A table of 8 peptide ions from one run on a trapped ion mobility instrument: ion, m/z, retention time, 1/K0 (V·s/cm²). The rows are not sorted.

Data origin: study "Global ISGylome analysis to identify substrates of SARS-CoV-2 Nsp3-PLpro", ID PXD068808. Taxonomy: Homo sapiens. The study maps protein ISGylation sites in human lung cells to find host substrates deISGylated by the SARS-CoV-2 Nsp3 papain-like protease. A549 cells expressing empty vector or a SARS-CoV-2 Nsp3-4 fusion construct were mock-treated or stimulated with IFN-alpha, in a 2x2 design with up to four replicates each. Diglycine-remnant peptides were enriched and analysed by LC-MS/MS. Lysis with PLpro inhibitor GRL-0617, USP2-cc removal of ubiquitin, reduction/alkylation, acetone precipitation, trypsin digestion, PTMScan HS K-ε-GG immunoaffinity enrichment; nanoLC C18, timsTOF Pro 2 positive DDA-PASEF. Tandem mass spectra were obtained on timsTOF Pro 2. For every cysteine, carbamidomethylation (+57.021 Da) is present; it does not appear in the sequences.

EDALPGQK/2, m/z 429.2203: 19.4 min, 1/K0 0.726
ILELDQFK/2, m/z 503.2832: 37.2 min, 1/K0 0.809
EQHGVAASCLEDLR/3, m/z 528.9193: 29.2 min, 1/K0 0.769
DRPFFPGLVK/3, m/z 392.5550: 37.1 min, 1/K0 0.706
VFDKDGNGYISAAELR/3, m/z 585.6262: 32.5 min, 1/K0 0.803
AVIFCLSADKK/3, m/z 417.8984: 32.1 min, 1/K0 0.722
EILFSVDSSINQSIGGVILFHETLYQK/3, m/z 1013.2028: 56.1 min, 1/K0 1.164
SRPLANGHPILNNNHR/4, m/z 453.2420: 18.7 min, 1/K0 0.757